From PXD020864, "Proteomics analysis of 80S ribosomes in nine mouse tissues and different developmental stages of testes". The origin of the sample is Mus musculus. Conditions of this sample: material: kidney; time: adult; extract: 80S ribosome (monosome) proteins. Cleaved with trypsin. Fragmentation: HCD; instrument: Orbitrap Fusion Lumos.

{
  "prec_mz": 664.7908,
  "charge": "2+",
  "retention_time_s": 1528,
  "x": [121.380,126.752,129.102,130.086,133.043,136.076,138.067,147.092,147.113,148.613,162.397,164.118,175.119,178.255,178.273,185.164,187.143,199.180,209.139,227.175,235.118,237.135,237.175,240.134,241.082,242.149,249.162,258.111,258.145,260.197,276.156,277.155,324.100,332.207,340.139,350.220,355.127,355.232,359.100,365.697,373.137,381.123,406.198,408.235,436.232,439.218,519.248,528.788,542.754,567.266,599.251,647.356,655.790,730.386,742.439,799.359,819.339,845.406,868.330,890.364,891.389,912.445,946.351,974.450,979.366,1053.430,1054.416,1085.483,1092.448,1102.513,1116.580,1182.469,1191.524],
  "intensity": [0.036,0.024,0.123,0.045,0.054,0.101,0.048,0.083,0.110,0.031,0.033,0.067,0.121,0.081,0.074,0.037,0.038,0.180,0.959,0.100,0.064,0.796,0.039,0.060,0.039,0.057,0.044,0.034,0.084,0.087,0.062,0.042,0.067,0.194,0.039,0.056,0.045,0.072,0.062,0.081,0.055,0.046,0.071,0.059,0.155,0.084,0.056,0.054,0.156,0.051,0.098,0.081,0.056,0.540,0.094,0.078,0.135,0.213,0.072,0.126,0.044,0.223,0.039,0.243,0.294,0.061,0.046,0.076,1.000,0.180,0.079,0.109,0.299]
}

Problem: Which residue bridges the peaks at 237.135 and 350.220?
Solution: The residue matching the gap of 113.085 is leucine or isoleucine (L/I), residue mass 113.084.

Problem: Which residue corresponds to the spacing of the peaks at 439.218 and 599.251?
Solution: The distance between the peaks is 160.033, which fits the residue mass of cysteine (C) with carbamidomethylation, 160.031.

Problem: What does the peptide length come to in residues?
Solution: Residue count: 10.

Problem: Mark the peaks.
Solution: y(1) +K at 147.113, y(2) +E at 276.156, y(3) +Y at 439.218, y(4) +C[Carbamidomethyl] at 599.251, y(6) +GY at 819.339, y(7) +C[Carbamidomethyl] at 979.366, y(8) +L at 1092.448, y(9) +V at 1191.524, b(2) +HV at 237.135, b(3) +L at 350.220, b(5) +C[Carbamidomethyl]G at 567.266, b(7) +YC[Carbamidomethyl] at 890.364, b(8) +Y at 1053.430, b(9) +E at 1182.469, y(1)-H2O at 129.102, y(1)-NH3 at 130.086, y(2)-H2O at 258.145, b(3)-H2O at 332.207, a(2) at 209.139, prec-H2O++ at 655.790, internal YC[Carbamidomethyl] at 324.100, internal C[Carbamidomethyl]GY at 381.123, immonium C(cam) at 133.043, immonium Y at 136.076

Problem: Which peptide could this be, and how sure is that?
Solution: HVLC[Carbamidomethyl]GYC[Carbamidomethyl]YEK 99%
Apparently also in the isolation window: ILQEDPTNTAAR (2+), giving y(1) at 175.119, b(2) at 227.175, b(3) at 355.232, y(7) at 730.386, y(8) at 845.406, y(9) at 974.450, y(10) at 1102.513